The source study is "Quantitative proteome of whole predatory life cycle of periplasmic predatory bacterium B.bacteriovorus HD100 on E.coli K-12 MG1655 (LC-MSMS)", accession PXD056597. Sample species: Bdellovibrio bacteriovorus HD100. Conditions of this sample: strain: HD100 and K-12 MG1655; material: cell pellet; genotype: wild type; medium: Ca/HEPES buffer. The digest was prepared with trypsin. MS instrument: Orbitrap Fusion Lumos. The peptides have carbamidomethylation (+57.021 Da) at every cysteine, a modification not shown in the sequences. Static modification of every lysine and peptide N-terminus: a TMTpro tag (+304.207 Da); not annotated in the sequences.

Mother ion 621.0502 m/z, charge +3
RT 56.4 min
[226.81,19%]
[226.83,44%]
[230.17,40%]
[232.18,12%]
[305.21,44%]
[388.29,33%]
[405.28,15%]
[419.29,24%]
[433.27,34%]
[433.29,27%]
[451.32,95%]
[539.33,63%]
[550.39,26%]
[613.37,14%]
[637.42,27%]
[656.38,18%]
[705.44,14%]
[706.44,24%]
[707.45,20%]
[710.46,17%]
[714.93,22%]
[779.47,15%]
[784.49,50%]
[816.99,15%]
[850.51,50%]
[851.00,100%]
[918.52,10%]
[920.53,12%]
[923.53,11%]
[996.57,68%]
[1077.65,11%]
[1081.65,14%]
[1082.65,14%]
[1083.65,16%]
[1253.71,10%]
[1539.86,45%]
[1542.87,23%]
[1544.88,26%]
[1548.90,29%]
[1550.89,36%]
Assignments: {"y(1)": 451.32, "y(6)": 996.57, "b(4)++": 539.33, "y(4)": 784.49, "whole tag": 305.21, "b(1)": 433.27, "b(2)++": 433.29, "y(3)": 637.42, "y(2)": 550.39, "y(7)++": 714.93, "b(6)++": 656.38, "a(1)": 405.28, "b(4)": 1077.65}
Candidates, best first:
  QKPDFSVK - 0.99
PTMs: only the fixed ones; Theoretical neutral mass: 1860.1291 Da; Bond coverage: 6 of 7; Source protein: Cation efflux system protein (Bd0368, Q6MQU1); Location: 315-322; Precursor neutral mass: 1860.129 Da